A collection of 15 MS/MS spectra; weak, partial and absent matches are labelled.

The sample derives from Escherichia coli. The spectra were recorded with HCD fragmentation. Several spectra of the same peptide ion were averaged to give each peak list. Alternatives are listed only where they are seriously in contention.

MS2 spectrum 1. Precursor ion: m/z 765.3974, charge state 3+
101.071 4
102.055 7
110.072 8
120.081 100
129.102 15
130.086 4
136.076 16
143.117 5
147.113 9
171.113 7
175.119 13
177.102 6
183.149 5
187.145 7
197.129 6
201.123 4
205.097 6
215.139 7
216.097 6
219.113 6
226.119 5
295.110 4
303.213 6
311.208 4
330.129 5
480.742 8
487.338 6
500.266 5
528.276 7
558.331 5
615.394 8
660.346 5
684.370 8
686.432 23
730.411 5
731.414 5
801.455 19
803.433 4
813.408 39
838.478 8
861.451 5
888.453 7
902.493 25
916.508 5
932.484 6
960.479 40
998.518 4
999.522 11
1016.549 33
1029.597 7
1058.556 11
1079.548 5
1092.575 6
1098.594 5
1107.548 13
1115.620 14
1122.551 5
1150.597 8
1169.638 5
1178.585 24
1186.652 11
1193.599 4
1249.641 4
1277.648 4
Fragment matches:
* 147.113 = y1
* 303.213 = y2
* 487.338 = y4
* 615.394 = y5
* 686.432 = y6
* 801.455 = y7
* 902.493 = y8
* 528.276 = b4
* 684.370 = b6
* 813.408 = b7
* 960.479 = b8
* 480.742 = b8++
* 1107.548 = b9
* 1178.585 = b10
* 1277.648 = b11
* 129.102 = y1-H2O
* 130.086 = y1-NH3
* 999.522 = y9-H2O
* 500.266 = y9-H2O++
* 1098.594 = y10-H2O
* 1169.638 = y11-H2O
* 102.055 = a1
* 932.484 = a8
* 1079.548 = a9
* 1150.597 = a10
* 1249.641 = a11
* 143.117 = AV-CO internal
* 171.113 = AV internal
* 219.113 = FA internal
* 101.071 = Imm-Q
* 120.081 = Imm-F
First choice: ERIEGVEFFAVN[+0.9840]TDAQALRK
Match confidence: confident, 99%

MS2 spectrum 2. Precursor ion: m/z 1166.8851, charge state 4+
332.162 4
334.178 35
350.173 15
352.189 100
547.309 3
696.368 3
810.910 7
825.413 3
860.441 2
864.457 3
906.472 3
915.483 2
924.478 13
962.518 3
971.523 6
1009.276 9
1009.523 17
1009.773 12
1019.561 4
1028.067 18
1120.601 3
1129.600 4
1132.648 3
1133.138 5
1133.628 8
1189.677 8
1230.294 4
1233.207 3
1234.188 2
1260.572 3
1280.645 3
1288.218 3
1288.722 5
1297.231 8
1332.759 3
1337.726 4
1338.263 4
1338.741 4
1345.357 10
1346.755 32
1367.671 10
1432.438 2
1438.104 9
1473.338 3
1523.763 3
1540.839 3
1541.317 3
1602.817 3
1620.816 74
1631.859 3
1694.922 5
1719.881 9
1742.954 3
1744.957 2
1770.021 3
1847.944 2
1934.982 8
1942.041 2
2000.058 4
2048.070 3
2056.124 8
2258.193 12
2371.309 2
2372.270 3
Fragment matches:
* 547.309 = y5
* 1280.645 = y11
* 1367.671 = y12
* 1523.763 = y14
* 1620.816 = y15
* 810.910 = y15++
* 1719.881 = y16
* 860.441 = y16++
* 1847.944 = y17
* 924.478 = y17++
* 1934.982 = y18
* 2048.070 = y19
* 2258.193 = y21
* 1129.600 = y21++
* 1694.922 = y33++
* 2000.058 = y39++
* 1438.104 = y42+++
* 962.518 = b19++
* 1473.338 = b29++
* 1602.817 = y15-H2O
* 1120.601 = y21-H2O++
* 334.178 = VSF internal
First choice: E[-18.0106]LKGKQPGEVEVPVIGGHSGVTILPLLSQVPGVSFTEQEVADLTK
Match confidence: probable, 90%

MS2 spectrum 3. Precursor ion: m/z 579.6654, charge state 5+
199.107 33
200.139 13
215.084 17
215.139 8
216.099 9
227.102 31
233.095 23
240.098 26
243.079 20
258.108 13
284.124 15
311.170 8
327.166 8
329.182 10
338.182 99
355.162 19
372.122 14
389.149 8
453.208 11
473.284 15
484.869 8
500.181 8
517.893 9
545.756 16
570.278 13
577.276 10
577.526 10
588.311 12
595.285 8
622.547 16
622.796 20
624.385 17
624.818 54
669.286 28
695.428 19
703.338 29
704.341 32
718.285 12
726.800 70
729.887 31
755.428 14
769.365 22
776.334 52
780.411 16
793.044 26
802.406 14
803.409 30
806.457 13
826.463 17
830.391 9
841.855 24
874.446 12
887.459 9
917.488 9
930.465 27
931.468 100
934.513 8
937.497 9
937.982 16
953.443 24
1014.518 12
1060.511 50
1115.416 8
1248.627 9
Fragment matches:
* 338.182 = y2
* 453.208 = y3
* 953.443 = y8
* 545.756 = y9++
* 669.286 = y11++
* 726.800 = y12++
* 484.869 = y12+++
* 776.334 = y13++
* 517.893 = y13+++
* 841.855 = y14++
* 769.365 = y20+++
* 793.044 = y21+++
* 718.285 = y12-NH3++
* 243.079 = b2-H2O
* 372.122 = b3-H2O
* 500.181 = b4-H2O
* 233.095 = a2
* 389.149 = MEQ internal
First choice: EMEQAGLRPSLMVDC[+57.0215]SHGNSNKDYR
Match confidence: probable, 90%

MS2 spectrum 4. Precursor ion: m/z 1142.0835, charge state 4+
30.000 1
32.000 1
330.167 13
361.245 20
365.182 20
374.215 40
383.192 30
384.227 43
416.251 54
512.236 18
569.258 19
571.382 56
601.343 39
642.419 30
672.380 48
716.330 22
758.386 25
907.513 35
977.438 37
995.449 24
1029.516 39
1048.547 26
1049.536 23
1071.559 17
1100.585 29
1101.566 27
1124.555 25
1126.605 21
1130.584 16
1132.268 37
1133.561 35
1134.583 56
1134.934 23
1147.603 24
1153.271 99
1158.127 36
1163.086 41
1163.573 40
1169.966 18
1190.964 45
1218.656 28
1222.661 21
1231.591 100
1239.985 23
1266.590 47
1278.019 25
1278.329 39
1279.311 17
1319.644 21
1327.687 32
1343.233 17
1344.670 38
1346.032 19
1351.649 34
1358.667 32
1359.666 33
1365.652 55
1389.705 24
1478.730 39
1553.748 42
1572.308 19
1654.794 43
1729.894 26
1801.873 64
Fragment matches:
* 361.245 = y3
* 571.382 = y5
* 642.419 = y6
* 907.513 = y17++
* 1158.127 = y22++
* 1572.308 = y31++
* 1048.547 = y31+++
* 1100.585 = y33+++
* 1153.271 = y35+++
* 1190.964 = y36+++
* 1239.985 = y37+++
* 1346.032 = y40+++
* 330.167 = b3
* 995.449 = b9
* 1266.590 = b12
* 383.192 = b4-H2O
* 512.236 = b5-H2O
* 569.258 = b6-H2O
* 716.330 = b7-H2O
* 977.438 = b9-H2O
First choice: ELSAEGFNFIGTGVSGGEEGALKGPSIM[+15.9949]PGGQKEAYELVAPILTK
Match confidence: probable, 90%

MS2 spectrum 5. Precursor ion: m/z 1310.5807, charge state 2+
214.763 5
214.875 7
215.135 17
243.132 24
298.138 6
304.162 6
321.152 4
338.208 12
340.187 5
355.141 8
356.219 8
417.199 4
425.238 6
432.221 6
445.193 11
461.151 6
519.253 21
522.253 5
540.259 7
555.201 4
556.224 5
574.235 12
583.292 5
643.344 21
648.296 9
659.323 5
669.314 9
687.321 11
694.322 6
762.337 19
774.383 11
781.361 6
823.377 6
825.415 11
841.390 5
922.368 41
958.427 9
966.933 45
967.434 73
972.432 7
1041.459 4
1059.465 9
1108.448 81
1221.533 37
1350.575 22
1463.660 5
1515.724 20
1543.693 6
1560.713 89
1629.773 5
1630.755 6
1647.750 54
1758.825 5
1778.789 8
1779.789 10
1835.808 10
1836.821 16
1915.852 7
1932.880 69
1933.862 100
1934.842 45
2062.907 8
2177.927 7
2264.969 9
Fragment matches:
* 304.162 = y2
* 432.221 = y3
* 519.253 = y4
* 648.296 = y5
* 781.361 = y12++
* 1779.789 = y14
* 1836.821 = y15
* 1933.862 = y16
* 967.434 = y16++
* 2062.907 = y17
* 2177.927 = y18
* 2264.969 = y19
* 243.132 = b2
* 356.219 = b3
* 687.321 = b6
* 841.390 = b8
* 972.432 = b9
* 1059.465 = b10
* 1543.693 = y12-H2O
* 1630.755 = y13-H2O
* 1915.852 = y16-H2O
* 958.427 = y16-H2O++
* 338.208 = b3-H2O
* 425.238 = b4-H2O
* 540.259 = b5-H2O
* 669.314 = b6-H2O
* 823.377 = b8-H2O
* 1041.459 = b10-H2O
* 215.135 = a2
* 659.323 = a6
* 340.187 = PLE internal
* 445.193 = LSDE internal
* 583.292 = PGMSPL internal
* 1934.842 = y16 13C
First choice: EILSDEPGMSPLEIWC[+57.0215]N[+0.9840]ESQER
Match confidence: confident, 99%

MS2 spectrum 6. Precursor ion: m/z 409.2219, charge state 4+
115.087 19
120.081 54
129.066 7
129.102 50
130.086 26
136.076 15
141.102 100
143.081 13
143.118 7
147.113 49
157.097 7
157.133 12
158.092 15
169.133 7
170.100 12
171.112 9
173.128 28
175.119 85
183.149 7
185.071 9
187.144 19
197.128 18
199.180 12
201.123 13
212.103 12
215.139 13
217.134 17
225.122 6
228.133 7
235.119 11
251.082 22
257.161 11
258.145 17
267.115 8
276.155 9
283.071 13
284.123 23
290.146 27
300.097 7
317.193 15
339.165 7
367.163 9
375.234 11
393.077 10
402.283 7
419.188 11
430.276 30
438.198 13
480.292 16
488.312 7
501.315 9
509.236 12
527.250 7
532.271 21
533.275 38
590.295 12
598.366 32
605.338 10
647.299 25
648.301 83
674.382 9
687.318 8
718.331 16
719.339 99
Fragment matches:
* 175.119 = y1
* 317.193 = y3
* 430.276 = y4
* 501.315 = y5
* 598.366 = y6
* 527.250 = b6
* 158.092 = y1-NH3
* 367.163 = b4-H2O
* 438.198 = b5-H2O
* 509.236 = b6-H2O
First choice: ESAPAAAAPAAQPALAAR
Match confidence: probable, 90%

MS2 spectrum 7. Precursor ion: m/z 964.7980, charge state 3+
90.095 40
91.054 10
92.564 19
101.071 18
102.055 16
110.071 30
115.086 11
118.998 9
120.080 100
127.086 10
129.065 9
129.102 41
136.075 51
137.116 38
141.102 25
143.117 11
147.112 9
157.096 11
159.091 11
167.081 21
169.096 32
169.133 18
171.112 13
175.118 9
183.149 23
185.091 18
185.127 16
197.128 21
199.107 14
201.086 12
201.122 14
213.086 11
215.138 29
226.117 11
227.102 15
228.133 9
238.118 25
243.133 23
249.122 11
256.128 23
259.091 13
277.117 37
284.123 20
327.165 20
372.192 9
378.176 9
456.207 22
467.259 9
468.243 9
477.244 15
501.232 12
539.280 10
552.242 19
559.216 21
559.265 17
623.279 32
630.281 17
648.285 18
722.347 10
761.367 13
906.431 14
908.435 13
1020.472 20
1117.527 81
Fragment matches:
* 147.112 = y1
* 552.242 = y5
* 623.279 = y6
* 722.347 = y7
* 906.431 = y9
* 1020.472 = y11
* 1117.527 = y12
* 559.265 = y12++
* 243.133 = b2
* 648.285 = b5
* 761.367 = b6
* 908.435 = b7
* 129.102 = y1-H2O
* 201.122 = y2-NH3
* 372.192 = b3-H2O
* 501.232 = b4-H2O
* 102.055 = a1
* 215.138 = a2
* 238.118 = PSA-H2O internal
* 256.128 = PSA internal
* 327.165 = PSAA internal
* 456.207 = PSAAE internal
* 559.216 = PSAAEC internal
* 120.080 = Imm-F
First choice: EIFEELFPLPSAAECVPGGPSVAC[+57.0215]SSAK
Match confidence: probable, 90%

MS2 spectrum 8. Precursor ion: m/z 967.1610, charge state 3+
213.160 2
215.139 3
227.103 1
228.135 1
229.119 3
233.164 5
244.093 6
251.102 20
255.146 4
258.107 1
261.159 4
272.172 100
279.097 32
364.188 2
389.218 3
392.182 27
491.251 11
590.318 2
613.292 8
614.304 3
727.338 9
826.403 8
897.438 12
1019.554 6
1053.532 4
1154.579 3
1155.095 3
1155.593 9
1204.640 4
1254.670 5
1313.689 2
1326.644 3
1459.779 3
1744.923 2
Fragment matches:
* 272.172 = y2
* 613.292 = y5
* 279.097 = b2
* 392.182 = b3
* 491.251 = b4
* 590.318 = b5
* 1019.554 = b9
* 1459.779 = b13
* 1744.923 = b16
* 255.146 = y2-NH3
* 251.102 = a2
* 364.188 = a3
* 213.160 = LV internal
* 215.139 = TL internal
* 227.103 = PE internal
* 228.135 = GVA internal
* 614.304 = y5 13C
First choice: DYLVVATTRPETLLGDTGVAVN[+0.9840]PEDPR
Match confidence: likely, 65%
Runners-up: DYLVVATTR[+0.9840]PETLLGDTGVAVNPEDPR [unlikely, 20%]
Same sequence; the site is what is uncertain.

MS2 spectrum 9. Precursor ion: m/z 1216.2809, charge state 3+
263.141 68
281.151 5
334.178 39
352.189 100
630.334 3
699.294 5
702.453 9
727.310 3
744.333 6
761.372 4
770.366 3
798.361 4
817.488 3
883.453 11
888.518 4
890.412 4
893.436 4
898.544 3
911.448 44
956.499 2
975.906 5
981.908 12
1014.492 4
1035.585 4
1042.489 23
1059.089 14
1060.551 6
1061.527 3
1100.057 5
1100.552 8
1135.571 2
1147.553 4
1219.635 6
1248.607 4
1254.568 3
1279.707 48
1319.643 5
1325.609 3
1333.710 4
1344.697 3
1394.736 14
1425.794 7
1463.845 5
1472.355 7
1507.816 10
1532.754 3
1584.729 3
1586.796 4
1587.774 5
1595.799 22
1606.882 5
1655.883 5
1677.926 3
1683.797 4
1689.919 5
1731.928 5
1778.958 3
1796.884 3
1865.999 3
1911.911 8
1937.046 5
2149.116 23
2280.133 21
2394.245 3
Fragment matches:
* 630.334 = y6
* 761.372 = y7
* 890.412 = y8
* 1147.553 = y11
* 1248.607 = y12
* 1319.643 = y13
* 1532.754 = y16
* 1014.492 = y22-NH3++
* 956.499 = b19-H2O++
First choice: EATELFQQAGVLFAPGKAANAGGVATSGLEMAQNAAR
Match confidence: possible, 60%

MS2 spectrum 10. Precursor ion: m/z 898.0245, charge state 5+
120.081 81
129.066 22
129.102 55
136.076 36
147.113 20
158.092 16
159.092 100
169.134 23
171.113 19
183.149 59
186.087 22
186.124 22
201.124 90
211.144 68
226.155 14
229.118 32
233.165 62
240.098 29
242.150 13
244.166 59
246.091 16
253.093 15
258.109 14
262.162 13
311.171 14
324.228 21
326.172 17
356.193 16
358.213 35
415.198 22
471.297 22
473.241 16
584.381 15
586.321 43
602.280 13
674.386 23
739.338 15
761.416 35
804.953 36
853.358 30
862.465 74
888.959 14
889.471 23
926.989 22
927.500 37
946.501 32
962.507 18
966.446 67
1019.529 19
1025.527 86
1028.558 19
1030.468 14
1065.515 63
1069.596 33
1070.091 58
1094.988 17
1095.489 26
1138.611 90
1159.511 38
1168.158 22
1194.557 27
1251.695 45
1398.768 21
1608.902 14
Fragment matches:
* 147.113 = y1
* 244.166 = y2
* 674.386 = y7
* 761.416 = y8
* 862.465 = y9
* 1025.527 = y10
* 1138.611 = y11
* 1251.695 = y12
* 1398.768 = y13
* 1608.902 = y15
* 804.953 = y15++
* 926.989 = y17++
* 962.507 = y18++
* 1019.529 = y19++
* 229.118 = b2
* 415.198 = b3
* 853.358 = b6
* 966.446 = b7
* 1065.515 = b8
* 1194.557 = b9
* 1030.468 = b17++
* 1094.988 = b18++
* 1159.511 = b19++
* 129.102 = y1-H2O
* 226.155 = y2-H2O
* 201.124 = a2
* 158.092 = NA-CO internal
* 183.149 = PL-CO internal
* 186.087 = NA internal
* 186.124 = GK internal
* 211.144 = PL internal
* 240.098 = EQ-H2O internal
* 246.091 = MN internal
* 253.093 = HD internal
* 258.109 = EQ internal
* 326.172 = DPL internal
* 358.213 = PLF internal
* 471.297 = PLFI internal
* 473.241 = DPLF internal
* 584.381 = PLFIL internal
* 120.081 = Imm-F
* 136.076 = Imm-Y
* 159.092 = Imm-W
* 927.500 = y17++ 13C
* 1095.489 = b18++ 13C
First choice: DLWWHDLVEQASDQHQAEEMNAEDPLFILYTSGSTGKPK
Match confidence: confident, 99%

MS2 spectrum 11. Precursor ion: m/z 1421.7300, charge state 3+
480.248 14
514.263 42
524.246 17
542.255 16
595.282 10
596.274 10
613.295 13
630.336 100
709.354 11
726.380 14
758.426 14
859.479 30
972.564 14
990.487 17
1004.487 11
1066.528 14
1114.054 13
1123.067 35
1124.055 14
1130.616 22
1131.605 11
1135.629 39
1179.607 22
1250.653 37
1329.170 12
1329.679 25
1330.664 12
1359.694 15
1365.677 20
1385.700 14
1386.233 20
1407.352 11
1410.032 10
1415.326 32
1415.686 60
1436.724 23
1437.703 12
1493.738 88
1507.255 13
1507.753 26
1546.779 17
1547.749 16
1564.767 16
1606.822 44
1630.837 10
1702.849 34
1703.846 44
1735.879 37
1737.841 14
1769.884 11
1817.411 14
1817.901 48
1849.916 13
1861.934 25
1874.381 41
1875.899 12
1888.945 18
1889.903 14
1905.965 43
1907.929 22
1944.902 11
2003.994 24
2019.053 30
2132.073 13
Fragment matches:
* 630.336 = y5
* 758.426 = y6
* 859.479 = y7
* 972.564 = y8
* 1135.629 = y9
* 1250.653 = y10
* 1365.677 = y11
* 1436.724 = y12
* 1493.738 = y13
* 1606.822 = y14
* 1735.879 = y15
* 1905.965 = y17
* 2019.053 = y18
* 1130.616 = y20++
* 542.255 = b5
* 613.295 = b6
* 726.380 = b7
* 1004.487 = b9
* 1546.779 = b14
* 1888.945 = b17
* 2132.073 = b19
* 1066.528 = b19++
* 1123.067 = b20++
* 1179.607 = b21++
* 1329.170 = b24++
* 1385.700 = b25++
* 1507.255 = b28++
* 1564.767 = b29++
* 1702.849 = b31++
* 1817.411 = b33++
* 524.246 = b5-H2O
* 595.282 = b6-H2O
* 596.274 = b6-NH3
* 709.354 = b7-NH3
* 1114.054 = b20-H2O++
* 514.263 = a5
* 1329.679 = b24++ 13C
* 1507.753 = b28++ 13C
* 1817.901 = b33++ 13C
First choice: EQANVALMFLTGRDNEVDKILGLEIGADDYITKPFNPR
Match confidence: confident, 99%

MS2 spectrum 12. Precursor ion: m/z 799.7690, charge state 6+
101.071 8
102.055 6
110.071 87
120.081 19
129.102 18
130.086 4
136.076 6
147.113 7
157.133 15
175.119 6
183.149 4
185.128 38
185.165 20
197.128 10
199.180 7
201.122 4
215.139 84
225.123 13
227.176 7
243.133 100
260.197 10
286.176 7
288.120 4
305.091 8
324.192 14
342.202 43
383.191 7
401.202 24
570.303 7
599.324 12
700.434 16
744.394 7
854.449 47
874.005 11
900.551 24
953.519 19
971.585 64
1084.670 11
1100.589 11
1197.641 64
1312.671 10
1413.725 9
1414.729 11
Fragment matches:
* 147.113 = y1
* 260.197 = y2
* 700.434 = y6
* 900.551 = y8
* 971.585 = y9
* 1084.670 = y10
* 243.133 = b2
* 342.202 = b3
* 129.102 = y1-H2O
* 130.086 = y1-NH3
* 225.123 = b2-H2O
* 324.192 = b3-H2O
* 854.449 = b15-H2O++
* 102.055 = a1
* 215.139 = a2
* 157.133 = IA-CO internal
* 185.128 = IA internal
* 201.122 = SI internal
* 286.176 = VVS internal
* 101.071 = Imm-Q
* 110.071 = Imm-H
* 120.081 = Imm-F
First choice: ELVLGVVSHN[+0.9840]FRPEFIN[+0.9840]RIDEVVVFHPLGEQHIASIAQIQLK
Match confidence: possible, 60%

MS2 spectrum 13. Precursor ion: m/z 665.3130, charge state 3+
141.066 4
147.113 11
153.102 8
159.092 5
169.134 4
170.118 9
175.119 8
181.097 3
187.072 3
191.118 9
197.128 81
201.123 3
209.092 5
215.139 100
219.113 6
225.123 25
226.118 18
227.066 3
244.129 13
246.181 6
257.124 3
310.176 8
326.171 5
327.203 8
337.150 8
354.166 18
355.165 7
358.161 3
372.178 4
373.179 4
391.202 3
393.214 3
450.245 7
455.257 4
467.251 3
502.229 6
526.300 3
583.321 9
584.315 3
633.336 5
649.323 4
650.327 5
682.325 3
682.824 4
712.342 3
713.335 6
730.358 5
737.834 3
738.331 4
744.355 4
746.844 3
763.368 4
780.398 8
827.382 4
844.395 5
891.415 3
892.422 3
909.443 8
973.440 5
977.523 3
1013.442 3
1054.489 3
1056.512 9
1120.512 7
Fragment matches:
* 147.113 = y1
* 246.181 = y2
* 633.336 = y6
* 225.123 = b2
* 354.166 = b3
* 467.251 = b4
* 197.128 = a2
* 326.171 = a3
* 257.124 = GAQ internal
* 358.161 = LED internal
* 372.178 = ELE internal
* 391.202 = DKF internal
* 355.165 = b3 13C
First choice: E[-18.0106]IELEDKFEN[+0.9840]MGAQMVK
Match confidence: probable, 90%

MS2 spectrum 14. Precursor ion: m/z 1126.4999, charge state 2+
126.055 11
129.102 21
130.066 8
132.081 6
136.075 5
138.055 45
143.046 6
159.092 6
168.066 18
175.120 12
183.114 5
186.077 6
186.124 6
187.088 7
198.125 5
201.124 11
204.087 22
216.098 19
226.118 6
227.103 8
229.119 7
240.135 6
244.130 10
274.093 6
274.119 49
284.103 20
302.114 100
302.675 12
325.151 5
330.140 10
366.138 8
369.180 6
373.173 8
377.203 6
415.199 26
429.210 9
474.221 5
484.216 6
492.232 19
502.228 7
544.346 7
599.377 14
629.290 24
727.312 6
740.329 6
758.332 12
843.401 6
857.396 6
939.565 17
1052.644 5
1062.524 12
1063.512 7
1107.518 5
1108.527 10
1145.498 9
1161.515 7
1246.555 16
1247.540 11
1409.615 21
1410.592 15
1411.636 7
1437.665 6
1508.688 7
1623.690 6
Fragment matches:
* 377.203 = y3
* 492.232 = y4
* 629.290 = y5
* 758.332 = y6
* 857.396 = y7
* 1145.498 = y9
* 1246.555 = y10
* 1409.615 = y11
* 1508.688 = y12
* 302.114 = b2
* 415.199 = b3
* 502.228 = b4
* 843.401 = b7
* 1107.518 = b9
* 1623.690 = b13
* 474.221 = y4-H2O
* 740.329 = y6-H2O
* 284.103 = b2-H2O
* 484.216 = b4-H2O
* 727.312 = b6-NH3
* 274.119 = a2
* 183.114 = LS-H2O internal
* 201.124 = LS internal
* 216.098 = SQ internal
* 229.119 = VE internal
* 244.130 = N[+0.9840]K internal
* 330.140 = SQN internal
* 373.173 = N[+0.9840]KE internal
* 429.210 = SQNV internal
* 136.075 = Imm-Y
* 159.092 = Imm-W
* 1247.540 = y10 13C
First choice: DWLSQNVYTC[+57.0215]QVEHN[+0.9840]KET
Match confidence: confident, 99%

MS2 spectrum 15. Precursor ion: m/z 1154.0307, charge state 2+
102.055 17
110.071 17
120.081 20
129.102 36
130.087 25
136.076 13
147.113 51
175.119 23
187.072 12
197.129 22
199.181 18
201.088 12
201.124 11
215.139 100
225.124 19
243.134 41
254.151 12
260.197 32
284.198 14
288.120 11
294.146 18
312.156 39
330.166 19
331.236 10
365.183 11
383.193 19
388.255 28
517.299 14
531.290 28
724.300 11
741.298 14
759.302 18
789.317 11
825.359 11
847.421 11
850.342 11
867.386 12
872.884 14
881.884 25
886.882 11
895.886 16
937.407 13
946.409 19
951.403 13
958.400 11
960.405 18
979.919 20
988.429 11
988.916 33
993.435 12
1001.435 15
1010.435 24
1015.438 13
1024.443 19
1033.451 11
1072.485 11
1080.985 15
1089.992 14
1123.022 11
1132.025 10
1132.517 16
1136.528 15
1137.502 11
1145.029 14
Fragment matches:
* 147.113 = y1
* 260.197 = y2
* 331.236 = y3
* 388.255 = y4
* 517.299 = y5
* 243.134 = b2
* 330.166 = b3
* 129.102 = y1-H2O
* 130.087 = y1-NH3
* 724.300 = y7-NH3
* 1024.443 = y11-NH3
* 225.124 = b2-H2O
* 312.156 = b3-H2O
* 383.193 = b4-H2O
* 102.055 = a1
* 215.139 = a2
* 1145.029 = p-H2O++
* 187.072 = EG internal
* 201.088 = AE internal
* 201.124 = LS internal
* 288.120 = SAE internal
* 120.081 = Imm-F
First choice: ELSAEGFNFIGTGVSGGEEGALK with a potassium ion in place of a proton (+37.956 Da) (unlocalised)
Match confidence: probable, 90%